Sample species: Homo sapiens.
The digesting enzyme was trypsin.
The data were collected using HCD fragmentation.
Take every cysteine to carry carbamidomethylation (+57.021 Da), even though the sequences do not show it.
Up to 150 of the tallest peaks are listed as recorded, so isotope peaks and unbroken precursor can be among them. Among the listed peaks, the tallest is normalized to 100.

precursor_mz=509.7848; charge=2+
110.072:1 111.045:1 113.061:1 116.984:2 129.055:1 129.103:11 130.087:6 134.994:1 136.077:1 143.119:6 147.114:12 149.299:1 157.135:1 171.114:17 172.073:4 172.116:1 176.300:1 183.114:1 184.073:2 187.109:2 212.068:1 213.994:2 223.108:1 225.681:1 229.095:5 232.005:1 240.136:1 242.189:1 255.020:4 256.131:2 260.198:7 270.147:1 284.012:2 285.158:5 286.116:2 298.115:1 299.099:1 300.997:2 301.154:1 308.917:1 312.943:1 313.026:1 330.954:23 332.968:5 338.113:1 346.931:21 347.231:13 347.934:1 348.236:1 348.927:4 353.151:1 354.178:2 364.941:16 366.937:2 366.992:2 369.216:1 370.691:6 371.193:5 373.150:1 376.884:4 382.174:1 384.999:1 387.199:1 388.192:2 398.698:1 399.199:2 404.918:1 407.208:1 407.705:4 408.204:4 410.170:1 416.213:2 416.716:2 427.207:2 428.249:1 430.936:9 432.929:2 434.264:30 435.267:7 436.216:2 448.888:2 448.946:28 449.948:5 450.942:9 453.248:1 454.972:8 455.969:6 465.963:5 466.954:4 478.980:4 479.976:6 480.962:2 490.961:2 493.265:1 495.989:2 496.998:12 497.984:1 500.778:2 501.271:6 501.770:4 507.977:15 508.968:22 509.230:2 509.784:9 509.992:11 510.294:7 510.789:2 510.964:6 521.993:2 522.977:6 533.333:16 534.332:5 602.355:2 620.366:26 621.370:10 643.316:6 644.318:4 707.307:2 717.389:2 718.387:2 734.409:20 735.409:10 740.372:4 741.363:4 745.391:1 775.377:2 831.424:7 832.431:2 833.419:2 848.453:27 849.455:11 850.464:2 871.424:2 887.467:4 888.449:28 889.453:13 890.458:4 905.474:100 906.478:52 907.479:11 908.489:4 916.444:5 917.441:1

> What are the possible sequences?
* IGNNSVSSLK: firm, 99%

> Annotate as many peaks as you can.
905.474 (y9+) | 906.478 (y9+ isotope) | 434.264 (y4+) | 888.449 (y9-NH3+) | 848.453 (y8+) | 620.366 (y6+) | 734.409 (y7+) | 171.114 (b2+) | 533.333 (y5+) | 889.453 (y9-NH3+ isotope) | 347.231 (y3+) | 147.114 (y1+) | 907.479 (y9+ 2nd isotope) | 849.455 (y8+ isotope) | 129.103 (y1-H2O+) | 621.370 (y6+ isotope) | 735.409 (y7+ isotope) | 509.784 (p++) | 831.424 (y8-NH3+) | 435.267 (y4+ isotope) | 260.198 (y2+) | 143.119 (a2+) | 501.271 (p-NH3++) | 130.087 (y1-NH3+) | 229.095 (internal-NN) | 285.158 (b3+) | 534.332 (y5+ isotope) | 501.770 (p-NH3++ isotope) | 741.363 (b8-H2O+) | 908.489 (y9+ 3rd isotope) | 890.458 (y9-NH3+ 2nd isotope) | 887.467 (y9-H2O+) | 172.073 (internal-GN) | 500.778 (p-H2O++) | 399.199 (b4+) | 717.389 (y7-NH3+) | 602.355 (y6-H2O+) | 416.213 (y8-NH3++) | 187.109 (internal-SV) | 718.387 (y7-NH3+ isotope) | 832.431 (y8-NH3+ isotope) | 416.716 (y8-NH3++ isotope) | 850.464 (y8+ 2nd isotope) | 286.116 (internal-GNN) | 382.174 (b4-NH3+) | 373.150 (internal-GNNS) | 172.116 (b2+ isotope) | 348.236 (y3+ isotope) | 242.189 (y2-H2O+) | 301.154 (internal-NSV)

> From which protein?
Mediator of RNA polymerase II transcription subunit 12-like protein (MED12L, Q86YW9), residues 1191 to 1200.